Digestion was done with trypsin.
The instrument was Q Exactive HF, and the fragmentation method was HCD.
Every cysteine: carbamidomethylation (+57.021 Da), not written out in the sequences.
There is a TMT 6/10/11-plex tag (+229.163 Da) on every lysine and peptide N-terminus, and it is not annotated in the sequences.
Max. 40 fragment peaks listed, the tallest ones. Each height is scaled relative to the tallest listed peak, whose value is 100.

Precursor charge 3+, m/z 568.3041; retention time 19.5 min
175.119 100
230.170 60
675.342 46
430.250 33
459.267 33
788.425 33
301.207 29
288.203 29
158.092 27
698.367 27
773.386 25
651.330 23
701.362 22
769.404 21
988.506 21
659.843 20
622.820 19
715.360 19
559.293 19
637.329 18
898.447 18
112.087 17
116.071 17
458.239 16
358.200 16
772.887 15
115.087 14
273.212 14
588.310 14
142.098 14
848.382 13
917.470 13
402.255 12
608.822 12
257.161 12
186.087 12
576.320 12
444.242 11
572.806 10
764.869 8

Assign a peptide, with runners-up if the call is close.
AEERAELSEGQVR (very high)

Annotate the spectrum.
ion	m/z
y1	175.119
y4	459.267
y5	588.310
y6	675.342
y7	788.425
y8	917.470
y9	988.506
y10^2	572.806
y11^2	637.329
b1	301.207
b2	430.250
b3	559.293
b4^2	358.200
b6^2	458.239
b9^2	622.820
b10^2	651.330
b11^2	715.360
y1-NH3	158.092
y2-NH3	257.161
b4-NH3	698.367
b5-NH3	769.404
b6-NH3	898.447
a1	273.212
a2	402.255
GQ internal	186.087
imm. R-NH3	112.087
whole tag	230.170

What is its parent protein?
Isoform 2 of Tropomyosin alpha-1 chain (TPM1, P09493-2), residues 123 to 135; the same sequence is also encoded elsewhere (other genes: 2).

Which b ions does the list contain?
b1, b2, b3, b4, b6, b9, b10 and b11.

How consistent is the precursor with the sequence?
Calc. m/z 568.3022, error +3.3 ppm.